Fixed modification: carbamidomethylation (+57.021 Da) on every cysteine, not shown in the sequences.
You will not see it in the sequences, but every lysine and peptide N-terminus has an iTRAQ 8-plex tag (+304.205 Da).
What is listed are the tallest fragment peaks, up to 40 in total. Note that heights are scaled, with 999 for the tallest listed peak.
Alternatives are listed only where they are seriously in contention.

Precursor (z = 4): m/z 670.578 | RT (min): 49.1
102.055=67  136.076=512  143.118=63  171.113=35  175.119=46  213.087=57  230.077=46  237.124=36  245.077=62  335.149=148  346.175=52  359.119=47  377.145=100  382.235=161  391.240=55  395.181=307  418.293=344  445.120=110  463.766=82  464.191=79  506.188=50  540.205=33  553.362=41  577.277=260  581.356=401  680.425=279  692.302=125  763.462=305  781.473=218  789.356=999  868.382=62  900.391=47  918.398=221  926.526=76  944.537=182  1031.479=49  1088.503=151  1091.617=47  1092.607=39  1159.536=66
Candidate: LYVTYFGGDEAAGLEPDLECR
Match probability: 99%
PTMs: only the fixed ones; Chemical formula: C112[13C]7H179N28[15N]O39S; Theoretical neutral mass: 2678.2841 Da; Matched intensity: 89%; Backbone bonds with an ion: 15 of 20; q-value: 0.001; From protein: Alanine--tRNA ligase, cytoplasmic (Aars1, P50475); Position in protein: 133-153; Stretches of unproven order: F6-A11
Matched peaks: y6 = 789.356 | Imm-Y = 136.076 | b2 = 581.356 | b1 = 418.293 | y6(2+) = 395.181 | b4-H2O = 763.462 | b3 = 680.425 | y4 = 577.277 | y7 = 918.398 | b4 = 781.473 | b5 = 944.537 | y9 = 1088.503 | y2 = 335.149 | y5 = 692.302 | internal FGGD = 377.145 | y3 = 464.191 | b5-H2O = 926.526 | Imm-E = 102.055 | y10 = 1159.536 | internal GL-CO = 143.118 | internal DE = 245.077 | y16(2+) = 868.382 | internal PD = 213.087 | y8 = 1031.479 | y7-H2O = 900.391 | internal GGDE = 359.119 | internal GGD = 230.077 | y1 = 175.119 | a2 = 553.362 | internal GL = 171.113

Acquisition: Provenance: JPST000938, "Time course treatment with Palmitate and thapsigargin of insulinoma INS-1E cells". Organism: Rattus rattus. The sample: material: INS-1E insulinoma cells; strain: INS-1E. Digested with trypsin. Instrument: LTQ Orbitrap Velos; fragmentation: HCD.